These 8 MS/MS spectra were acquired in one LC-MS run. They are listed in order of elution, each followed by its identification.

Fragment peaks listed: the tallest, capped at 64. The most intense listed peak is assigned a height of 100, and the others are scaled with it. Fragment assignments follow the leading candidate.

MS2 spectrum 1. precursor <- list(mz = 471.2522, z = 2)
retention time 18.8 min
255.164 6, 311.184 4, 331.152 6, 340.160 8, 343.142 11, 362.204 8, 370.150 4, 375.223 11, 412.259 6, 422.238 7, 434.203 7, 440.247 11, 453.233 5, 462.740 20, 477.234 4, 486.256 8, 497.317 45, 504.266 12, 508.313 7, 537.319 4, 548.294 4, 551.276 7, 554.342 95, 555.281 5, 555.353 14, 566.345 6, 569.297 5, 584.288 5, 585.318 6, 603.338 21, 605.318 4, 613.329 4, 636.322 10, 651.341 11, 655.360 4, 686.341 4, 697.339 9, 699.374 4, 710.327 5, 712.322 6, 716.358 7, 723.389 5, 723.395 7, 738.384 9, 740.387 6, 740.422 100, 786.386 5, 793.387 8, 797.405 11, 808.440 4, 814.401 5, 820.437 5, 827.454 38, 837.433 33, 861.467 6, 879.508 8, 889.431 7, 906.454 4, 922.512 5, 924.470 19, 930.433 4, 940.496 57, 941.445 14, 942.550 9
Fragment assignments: 497.317 y_4; 554.342 y_5 +G; 740.422 y_6 +W; 827.454 y_7 +S; 537.319 y_5-NH3; 723.395 y_6-NH3; 362.204 y_6-NH3++; 370.150 b_3-H2O; 462.740 parent-NH3++; 311.184 int(GPR)
Assignment: NSWGPRPK
Assignment confidence: 0.99
PTMs: none | Formula: C42H64N14O11 | Mass error: +2.1 ppm

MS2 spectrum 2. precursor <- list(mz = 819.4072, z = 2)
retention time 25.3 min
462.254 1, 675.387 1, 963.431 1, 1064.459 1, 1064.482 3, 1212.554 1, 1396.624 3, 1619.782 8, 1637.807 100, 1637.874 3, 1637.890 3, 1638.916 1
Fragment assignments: 462.254 y_4; 963.431 y_8; 1064.482 y_9 +T; 1396.624 y_12 +NAF; 675.387 b_6; 1637.807 parent
Assignment: KINAFTNEEESEVK
Assignment confidence: 0.90
PTMs: none | Formula: C70H112N18O27 | Mass error: +3.3 ppm

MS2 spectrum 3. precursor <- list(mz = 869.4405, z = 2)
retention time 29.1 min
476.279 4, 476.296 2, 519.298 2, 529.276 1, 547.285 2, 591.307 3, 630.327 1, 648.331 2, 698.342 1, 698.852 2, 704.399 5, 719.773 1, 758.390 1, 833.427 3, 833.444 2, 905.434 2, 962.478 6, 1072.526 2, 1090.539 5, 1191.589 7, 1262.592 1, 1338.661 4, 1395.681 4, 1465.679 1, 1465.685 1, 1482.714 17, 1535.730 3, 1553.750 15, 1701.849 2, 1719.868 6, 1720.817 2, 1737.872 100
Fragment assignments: 476.279 y_4; 591.307 y_5 +D; 704.399 y_6 +L; 833.444 y_7 +E; 962.478 y_8 +E; 1090.539 y_9 +Q; 1191.589 y_10 +T; 1338.661 y_11 +F; 1395.681 y_12 +G; 698.342 y_12++; 1482.714 y_13 +S; 1553.750 y_14 +A; 547.285 b_6; 648.331 b_7 +T; 905.434 b_9 +QE; 1262.592 b_12 +ELD; 1072.526 y_9-H2O; 1465.679 y_13-NH3; 1535.730 y_14-H2O; 529.276 b_6-H2O; 630.327 b_7-H2O; 758.390 b_8-H2O; 1737.872 parent
Assignment: ALASGFTQEELDSNKK
Assignment confidence: 0.99
PTMs: none | Formula: C74H120N20O28 | Mass error: +4.8 ppm

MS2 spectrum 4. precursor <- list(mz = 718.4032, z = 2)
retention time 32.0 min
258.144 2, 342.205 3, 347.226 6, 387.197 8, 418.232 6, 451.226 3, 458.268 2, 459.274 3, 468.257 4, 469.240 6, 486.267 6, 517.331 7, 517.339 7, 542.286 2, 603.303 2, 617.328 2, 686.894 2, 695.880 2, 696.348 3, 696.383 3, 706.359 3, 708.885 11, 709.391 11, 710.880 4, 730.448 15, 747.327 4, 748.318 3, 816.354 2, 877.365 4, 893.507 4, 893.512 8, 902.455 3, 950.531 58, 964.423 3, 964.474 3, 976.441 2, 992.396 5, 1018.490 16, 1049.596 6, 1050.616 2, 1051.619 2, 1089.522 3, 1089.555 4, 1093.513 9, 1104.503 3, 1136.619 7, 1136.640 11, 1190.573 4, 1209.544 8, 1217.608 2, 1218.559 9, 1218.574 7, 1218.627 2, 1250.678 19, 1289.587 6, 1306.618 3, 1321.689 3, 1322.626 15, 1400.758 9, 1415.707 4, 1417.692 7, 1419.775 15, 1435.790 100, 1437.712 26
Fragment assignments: 347.226 y_3 +SLK; 517.331 y_5 +GL; 730.448 y_7 +NV; 893.507 y_8 +Y; 950.531 y_9 +G; 1049.596 y_10 +V; 1136.640 y_11 +S; 1250.678 y_12 +N; 387.197 b_4; 486.267 b_5 +V; 706.359 b_7 +GY; 1089.555 b_11; 617.328 y_12-NH3++; 468.257 b_5-H2O; 469.240 b_5-NH3; 451.226 b_9-H2O++; 458.268 a_5; 709.391 parent-H2O++; 1435.790 parent; 258.144 int(GLS)
Assignment: GKNSVGYNVGLSLK
Assignment confidence: 0.99
PTMs: none | Formula: C63H106N18O20 | Mass error: +6.1 ppm

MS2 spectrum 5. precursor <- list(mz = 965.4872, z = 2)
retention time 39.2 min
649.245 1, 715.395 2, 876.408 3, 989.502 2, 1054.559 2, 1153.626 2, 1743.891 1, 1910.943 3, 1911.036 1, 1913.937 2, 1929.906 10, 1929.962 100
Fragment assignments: 1054.559 y_8; 1153.626 y_9 +V; 1743.891 y_14; 649.245 b_6; 876.408 b_8 +KV; 989.502 b_9 +I; 1929.962 parent
Assignment: GEEADFKVIEFNKEFK
Assignment confidence: 0.90
PTMs: none | Formula: C89H132N20O28 | Mass error: +4.1 ppm | Species: Chryseobacterium nematophagum

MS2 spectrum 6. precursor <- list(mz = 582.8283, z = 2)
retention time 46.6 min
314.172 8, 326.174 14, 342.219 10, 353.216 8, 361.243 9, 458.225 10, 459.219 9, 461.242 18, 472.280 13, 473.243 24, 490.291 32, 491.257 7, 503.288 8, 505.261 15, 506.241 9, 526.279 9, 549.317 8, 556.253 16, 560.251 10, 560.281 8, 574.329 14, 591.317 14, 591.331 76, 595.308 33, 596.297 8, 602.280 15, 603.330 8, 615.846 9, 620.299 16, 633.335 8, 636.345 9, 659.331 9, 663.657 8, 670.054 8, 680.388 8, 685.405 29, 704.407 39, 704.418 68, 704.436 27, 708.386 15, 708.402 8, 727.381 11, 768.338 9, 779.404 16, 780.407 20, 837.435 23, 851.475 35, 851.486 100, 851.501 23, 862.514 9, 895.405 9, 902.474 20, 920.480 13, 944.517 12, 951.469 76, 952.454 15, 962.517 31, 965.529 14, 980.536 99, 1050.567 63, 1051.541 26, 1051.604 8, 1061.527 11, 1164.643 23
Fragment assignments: 361.243 y_3 +ITK; 490.291 y_4 +E; 591.331 y_5 +T; 704.418 y_6 +L; 851.486 y_7 +F; 980.536 y_8 +E; 526.279 y_9++ +A; 314.172 b_3 +LAE; 461.242 b_4 +F; 574.329 b_5 +L; 472.280 y_4-H2O; 962.517 y_8-H2O
Assignment: LAEFLTEITK
Assignment confidence: 0.99
PTMs: none | Formula: C54H89N11O17 | Mass error: -1.5 ppm

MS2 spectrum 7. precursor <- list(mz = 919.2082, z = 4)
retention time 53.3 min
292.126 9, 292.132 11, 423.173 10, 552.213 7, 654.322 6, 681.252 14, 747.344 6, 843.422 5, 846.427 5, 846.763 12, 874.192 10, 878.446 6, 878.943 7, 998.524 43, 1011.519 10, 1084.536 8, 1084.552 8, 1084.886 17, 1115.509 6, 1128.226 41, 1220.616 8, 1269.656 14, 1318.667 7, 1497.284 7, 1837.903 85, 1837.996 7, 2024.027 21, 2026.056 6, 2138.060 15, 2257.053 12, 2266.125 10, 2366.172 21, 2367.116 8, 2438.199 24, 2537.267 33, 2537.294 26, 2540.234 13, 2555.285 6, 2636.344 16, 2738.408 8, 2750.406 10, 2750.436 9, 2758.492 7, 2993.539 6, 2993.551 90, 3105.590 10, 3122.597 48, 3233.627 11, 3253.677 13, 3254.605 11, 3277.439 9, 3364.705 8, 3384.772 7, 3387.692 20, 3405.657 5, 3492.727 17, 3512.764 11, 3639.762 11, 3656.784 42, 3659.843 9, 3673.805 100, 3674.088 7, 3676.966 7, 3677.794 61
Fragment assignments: 2024.027 y_17; 2138.060 y_18 +N; 2266.125 y_19 +Q; 2438.199 y_21 +AT; 2537.267 y_22 +V; 846.427 y_22+++; 2636.344 y_23 +V; 1318.667 y_23++; 2993.551 y_26 +PFL; 1497.284 y_26++; 998.524 y_26+++; 3122.597 y_27 +E; 1084.552 y_28+++ +E; 1128.226 y_29+++ +M; 292.132 b_2 +YQ; 423.173 b_3 +M; 552.213 b_4 +E; 681.252 b_5 +E; 3105.590 y_27-NH3; 3233.627 y_28-H2O; 3364.705 y_29-H2O; 3492.727 y_30-H2O; 3673.805 parent; 846.763 y_22+++ 13C; 1084.886 y_28+++ 13C
Assignment: YQMEEPFLVVATQNPIEHEGTYRLPEAQLDR
Assignment confidence: 0.90
PTMs: none | Formula: C163H249N43O52S | Mass error: +4.2 ppm

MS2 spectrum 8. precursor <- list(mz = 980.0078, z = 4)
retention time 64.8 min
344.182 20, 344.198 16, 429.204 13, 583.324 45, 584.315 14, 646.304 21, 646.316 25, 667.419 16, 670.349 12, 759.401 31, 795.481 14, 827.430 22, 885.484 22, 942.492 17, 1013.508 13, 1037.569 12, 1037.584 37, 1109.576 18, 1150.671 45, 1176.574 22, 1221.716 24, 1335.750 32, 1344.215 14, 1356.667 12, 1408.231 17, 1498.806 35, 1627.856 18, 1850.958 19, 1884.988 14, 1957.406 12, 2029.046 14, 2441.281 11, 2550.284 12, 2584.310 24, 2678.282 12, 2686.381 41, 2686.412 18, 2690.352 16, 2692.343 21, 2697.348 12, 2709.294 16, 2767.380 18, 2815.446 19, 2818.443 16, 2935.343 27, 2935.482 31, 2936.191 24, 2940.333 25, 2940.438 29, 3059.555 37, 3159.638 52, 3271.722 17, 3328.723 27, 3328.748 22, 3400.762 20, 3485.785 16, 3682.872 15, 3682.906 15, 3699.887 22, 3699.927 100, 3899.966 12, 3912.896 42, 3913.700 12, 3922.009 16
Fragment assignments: 646.316 y_7; 759.401 y_8 +L; 2767.380 y_25; 667.419 b_6; 795.481 b_7 +Q; 1037.584 b_9 +QN; 1150.671 b_10 +I; 1221.716 b_11 +A; 1335.750 b_12 +N; 1498.806 b_13 +Y; 1627.856 b_14 +E; 942.492 b_16++ +QQ; 2686.381 b_23; 2815.446 b_24 +E; 1408.231 b_24++; 3059.555 b_26 +PF; 3271.722 b_28 +VL; 3328.723 b_29 +G; 3699.927 b_33; 2678.282 y_24-H2O; 2441.281 b_21-NH3; 3682.872 b_33-NH3; 344.198 int(PFV)
Assignment: RVLNALQQNIANYEQQFGEIKEVEPFVLGASNVQA
Assignment confidence: 0.90
PTMs: none | Formula: C174H274N48O55 | Mass error: -2.5 ppm | Species: Chryseobacterium nematophagum

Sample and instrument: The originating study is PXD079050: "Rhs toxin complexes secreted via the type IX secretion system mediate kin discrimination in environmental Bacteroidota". Source species: Chryseobacterium nematophagum. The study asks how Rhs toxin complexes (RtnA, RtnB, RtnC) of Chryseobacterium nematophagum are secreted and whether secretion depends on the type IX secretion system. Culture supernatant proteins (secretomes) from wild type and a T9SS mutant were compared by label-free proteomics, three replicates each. The sample: material: culture supernatant (secreted proteins); time: overnight culture; extract: TCA precipitation. Proteolysis was carried out with trypsin. The instrument was timsTOF HT.